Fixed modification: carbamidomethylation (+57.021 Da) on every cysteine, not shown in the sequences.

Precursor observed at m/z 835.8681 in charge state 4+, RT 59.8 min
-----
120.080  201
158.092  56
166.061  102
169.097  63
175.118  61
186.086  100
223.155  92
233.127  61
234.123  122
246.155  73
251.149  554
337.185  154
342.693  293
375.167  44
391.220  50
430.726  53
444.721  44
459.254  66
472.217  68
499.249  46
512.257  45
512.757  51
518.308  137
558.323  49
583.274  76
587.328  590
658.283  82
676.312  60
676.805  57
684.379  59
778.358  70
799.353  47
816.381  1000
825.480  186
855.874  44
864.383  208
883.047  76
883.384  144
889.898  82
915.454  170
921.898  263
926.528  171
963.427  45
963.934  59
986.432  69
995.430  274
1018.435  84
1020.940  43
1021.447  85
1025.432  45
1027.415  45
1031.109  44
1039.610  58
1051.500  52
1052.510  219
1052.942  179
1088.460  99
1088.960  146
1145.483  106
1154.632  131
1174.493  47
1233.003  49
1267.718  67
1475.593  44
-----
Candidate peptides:
  LHPAVCP(ox)PYNADFDGDEM(ox)NLHVPQSEEAR, probability 0.35
  LHPAVCPP(ox)YNADFDGDEM(ox)NLHVPQSEEAR, probability 0.35
  none of these, probability 0.30
Labelled peaks (first sequence): 120.080 -> F immonium; 158.092 -> y1-NH3; 169.097 -> internal-PA; 175.118 -> y1; 186.086 -> internal-NA; 223.155 -> a2; 246.155 -> y2; 251.149 -> b2; 375.167 -> internal-PYN; 444.721 -> b8++; 518.308 -> b5; 583.274 -> b10++; 676.312 -> b12++; 778.358 -> y13++; 799.353 -> y7-NH3; 816.381 -> y7; 855.874 -> y15-NH3++; 864.383 -> y15++; 889.898 -> y16-CH4SO++; 915.454 -> y8; 921.898 -> y16++; 963.427 -> y17-CH4SO++; 963.934 -> y17-CH4SO++ isotope; 986.432 -> y17-H2O++; 995.430 -> y17++; 1020.940 -> y18-CH4SO++; 1021.447 -> y18-CH4SO++ isotope; 1051.500 -> b9; 1052.510 -> y9; 1052.942 -> y18++; 1145.483 -> y20++

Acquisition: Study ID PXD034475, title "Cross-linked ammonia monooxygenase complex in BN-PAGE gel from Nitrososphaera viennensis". Source species: Nitrososphaera viennensis EN76. Membranes from ultracentrifugation, DDM extraction, BN-PAGE; AMO band cut and cross-linked in-gel with DSSO, trypsin digestion; nano-LC (UltiMate 3000 RSLC) on Q Exactive HF-X, with or without FAIMS at CV -40/-55/-70 V. Sample conditions: strain: EN76; material: membrane protein complex (ammonia monooxygenase band); treatment: DSSO cross-linking; medium: freshwater medium with ammonium chloride and pyruvate, continuous culture; extract: DDM membrane extract, BN-PAGE band 7. Enzyme used for proteolysis: trypsin. The spectra were recorded with HCD fragmentation.